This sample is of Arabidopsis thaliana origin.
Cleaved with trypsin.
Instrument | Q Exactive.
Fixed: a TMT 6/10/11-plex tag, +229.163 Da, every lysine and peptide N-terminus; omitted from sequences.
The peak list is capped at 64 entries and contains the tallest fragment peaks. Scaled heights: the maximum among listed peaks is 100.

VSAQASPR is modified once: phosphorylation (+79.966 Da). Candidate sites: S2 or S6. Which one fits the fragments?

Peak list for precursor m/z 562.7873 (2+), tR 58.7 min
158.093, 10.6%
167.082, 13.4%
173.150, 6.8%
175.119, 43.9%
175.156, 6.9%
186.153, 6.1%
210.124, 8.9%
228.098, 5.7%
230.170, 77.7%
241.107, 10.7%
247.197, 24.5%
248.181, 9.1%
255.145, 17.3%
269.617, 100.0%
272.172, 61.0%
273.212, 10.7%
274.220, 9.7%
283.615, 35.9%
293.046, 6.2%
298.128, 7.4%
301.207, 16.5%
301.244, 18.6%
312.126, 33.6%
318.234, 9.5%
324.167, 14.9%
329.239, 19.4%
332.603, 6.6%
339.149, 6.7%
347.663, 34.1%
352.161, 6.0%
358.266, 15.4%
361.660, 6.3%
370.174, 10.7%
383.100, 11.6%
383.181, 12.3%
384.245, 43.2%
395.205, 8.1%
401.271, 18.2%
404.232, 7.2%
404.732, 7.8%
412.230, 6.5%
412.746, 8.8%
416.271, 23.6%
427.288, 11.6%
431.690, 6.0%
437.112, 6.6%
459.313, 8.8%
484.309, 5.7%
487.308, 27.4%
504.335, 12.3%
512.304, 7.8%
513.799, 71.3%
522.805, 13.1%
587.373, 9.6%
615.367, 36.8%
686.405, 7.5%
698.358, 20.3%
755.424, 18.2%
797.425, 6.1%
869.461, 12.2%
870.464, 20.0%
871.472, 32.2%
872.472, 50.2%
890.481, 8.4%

The fragment evidence, b2 at 416.271, b3 at 487.308 and b4 at 615.367, agrees with S6 but not with S2. VSAQAS[+79.9663]PR, modified at S6.

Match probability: 99%
Labelled peaks: 175.12: y1; 272.17: y2; 329.24: b1; 416.27: b2; 487.31: b3; 615.37: b4; 686.41: b5; 158.09: y1-NH3; 255.15: y2-NH3; 412.23: y4-H3PO4; 698.36: y7-H3PO4; 755.42: b6-H3PO4; 301.24: a1; 459.31: a3; 587.37: a4; 513.80: prec-H3PO4²⁺; 230.17: whole tag